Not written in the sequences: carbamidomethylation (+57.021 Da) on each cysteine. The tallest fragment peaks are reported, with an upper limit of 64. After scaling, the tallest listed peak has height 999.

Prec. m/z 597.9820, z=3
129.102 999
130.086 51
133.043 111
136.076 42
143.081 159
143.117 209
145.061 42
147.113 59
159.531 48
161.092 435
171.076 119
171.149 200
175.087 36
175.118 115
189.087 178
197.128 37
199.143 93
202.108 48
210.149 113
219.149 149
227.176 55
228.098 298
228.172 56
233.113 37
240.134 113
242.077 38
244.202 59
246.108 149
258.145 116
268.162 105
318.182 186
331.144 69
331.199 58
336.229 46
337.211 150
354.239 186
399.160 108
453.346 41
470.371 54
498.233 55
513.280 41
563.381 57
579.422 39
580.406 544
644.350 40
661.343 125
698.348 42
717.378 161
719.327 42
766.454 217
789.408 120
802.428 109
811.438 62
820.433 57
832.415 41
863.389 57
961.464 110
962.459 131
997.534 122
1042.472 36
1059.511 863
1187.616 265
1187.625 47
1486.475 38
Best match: TSGIFVKPVNMDNLEK, 0.99
PTMs: none | Error: +0.3 ppm | Matched intensity: 49% | Backbone bonds with an ion: 8 of 15 | Protein match: Exostosin-like 2 (EXTL2, Q9UBQ6) | Taxon: Homo sapiens
Marked peaks:
y1-H2O 129.102
y9 1059.511
a2 161.092
b3-H2O 228.098
y10 1187.616
internal-GIF 318.182
b2 189.087
y12++ 717.378
b3 246.108
y8 962.459
b2-H2O 171.076
y2-H2O 258.145
y14++ 802.428
y1 147.113
y7 863.389
y1-NH3 130.086
y9-NH3 1042.472

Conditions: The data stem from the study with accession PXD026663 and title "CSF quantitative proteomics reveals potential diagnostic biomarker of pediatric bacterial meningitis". The biological source of the sample is Homo sapiens. The sample: material: cerebrospinal fluid. The enzyme used for digestion was trypsin. The mass spectrometer used for acquisition was Q Exactive. Where isotope peaks gave a fragment's charge, it was converted to its singly charged m/z.